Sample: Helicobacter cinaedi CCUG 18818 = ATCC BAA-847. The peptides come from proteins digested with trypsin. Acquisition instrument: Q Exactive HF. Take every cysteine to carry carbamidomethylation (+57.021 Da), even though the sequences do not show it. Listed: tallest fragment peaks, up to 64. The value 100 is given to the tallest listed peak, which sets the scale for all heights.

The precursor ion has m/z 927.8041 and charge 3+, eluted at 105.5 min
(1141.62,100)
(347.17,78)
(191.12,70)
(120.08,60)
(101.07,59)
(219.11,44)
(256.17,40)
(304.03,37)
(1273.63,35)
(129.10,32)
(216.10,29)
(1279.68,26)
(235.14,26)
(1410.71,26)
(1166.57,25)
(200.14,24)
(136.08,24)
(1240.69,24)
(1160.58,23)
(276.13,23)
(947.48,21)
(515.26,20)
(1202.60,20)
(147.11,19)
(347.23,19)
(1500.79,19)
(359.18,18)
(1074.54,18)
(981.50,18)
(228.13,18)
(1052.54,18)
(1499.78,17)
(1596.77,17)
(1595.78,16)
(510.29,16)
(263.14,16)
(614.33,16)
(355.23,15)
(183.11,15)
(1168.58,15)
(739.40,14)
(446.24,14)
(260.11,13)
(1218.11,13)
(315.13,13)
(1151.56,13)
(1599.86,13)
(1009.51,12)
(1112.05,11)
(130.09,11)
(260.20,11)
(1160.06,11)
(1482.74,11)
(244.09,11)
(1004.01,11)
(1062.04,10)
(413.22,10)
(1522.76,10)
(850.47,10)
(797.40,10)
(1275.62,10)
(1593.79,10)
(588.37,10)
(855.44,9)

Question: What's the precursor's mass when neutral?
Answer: 2780.390 Da, calculated as (m/z − 1.00728) × 3.

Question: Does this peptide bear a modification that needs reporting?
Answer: No.

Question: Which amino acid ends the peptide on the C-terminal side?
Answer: K (lysine).

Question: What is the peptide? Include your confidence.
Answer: AFQVNTNINALNAHAQSTFTQYSLK (0.99)

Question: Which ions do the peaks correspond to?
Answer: y1 +K at 147.11 | y2 +L at 260.20 | y3 +S at 347.23 | y4 +Y at 510.29 | y6 +TQ at 739.40 | y9 +STF at 1074.54 | y10 +Q at 1202.60 | y11 +A at 1273.63 | y12 +H at 1410.71 | y14 +NA at 1595.78 | y17 2+ +NAL at 947.48 | y18 2+ +I at 1004.01 | y21 2+ +NTN at 1168.58 | b2 +AF at 219.11 | b3 +Q at 347.17 | b4 +V at 446.24 | y1-H2O at 129.10 | y1-NH3 at 130.09 | y19-NH3 2+ at 1052.54 | y21-NH3 2+ at 1160.06 | a2 at 191.12 | QV-CO internal at 200.14 | NT internal at 216.10 | QV internal at 228.13 | FQ internal at 276.13 | NINA internal at 413.22 | imm(Q) at 101.07 | imm(F) at 120.08 | imm(Y) at 136.08 | y21-NH3 2+ iso1 at 1160.58 | y14 iso1 at 1596.77

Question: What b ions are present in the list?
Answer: b2, b3 and b4.

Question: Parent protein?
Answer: Flagellin (flaA_1, A0AAI8MLL7), residues 2 to 26.

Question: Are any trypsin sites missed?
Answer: Zero.

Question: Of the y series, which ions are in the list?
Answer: y1, y2, y3, y4, y6, y9, y10, y11, y12, y14, y17, y18 and y21.